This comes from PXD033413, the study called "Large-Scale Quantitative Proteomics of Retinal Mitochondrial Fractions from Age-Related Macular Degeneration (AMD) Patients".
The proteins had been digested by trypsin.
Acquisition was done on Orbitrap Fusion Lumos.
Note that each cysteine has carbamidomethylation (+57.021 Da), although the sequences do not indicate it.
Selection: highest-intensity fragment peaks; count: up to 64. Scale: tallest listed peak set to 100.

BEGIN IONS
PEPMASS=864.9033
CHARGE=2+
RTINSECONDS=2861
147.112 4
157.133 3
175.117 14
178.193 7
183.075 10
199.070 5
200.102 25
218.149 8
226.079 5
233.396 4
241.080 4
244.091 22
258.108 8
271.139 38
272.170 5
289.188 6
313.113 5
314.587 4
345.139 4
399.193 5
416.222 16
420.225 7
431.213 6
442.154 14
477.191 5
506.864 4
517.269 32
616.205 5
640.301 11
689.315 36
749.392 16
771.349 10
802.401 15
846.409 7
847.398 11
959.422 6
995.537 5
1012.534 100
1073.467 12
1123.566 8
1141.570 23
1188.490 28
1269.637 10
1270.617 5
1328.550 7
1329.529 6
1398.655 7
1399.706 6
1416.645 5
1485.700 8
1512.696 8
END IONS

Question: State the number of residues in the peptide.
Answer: 16 residues.

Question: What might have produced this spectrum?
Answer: NESEQEPLLGDTPGSR [very strong, 99%]

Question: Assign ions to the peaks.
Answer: y1 (175.117), b2-H2O (226.079), b2 (244.091), internal-EQ (258.108), b3-H2O (313.113), internal-SEQ (345.139), y4-NH3 (399.193), y4 (416.222), b4-H2O (442.154), y5 (517.269), y7 (689.315), y8 (802.401), y10 (1012.534), y11-H2O (1123.566), y11 (1141.570), y12 (1269.637), y14 (1485.700)

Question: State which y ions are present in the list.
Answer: y1, y4, y5, y7, y8, y10, y11, y12 and y14.

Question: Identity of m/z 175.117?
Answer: The peak at m/z 175.117 belongs to y1, i.e. the last residue (R), charge 1+.

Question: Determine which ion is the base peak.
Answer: That's y10 at m/z 1012.534, in other words the last 10 residues (PLLGDTPGSR), charge 1+.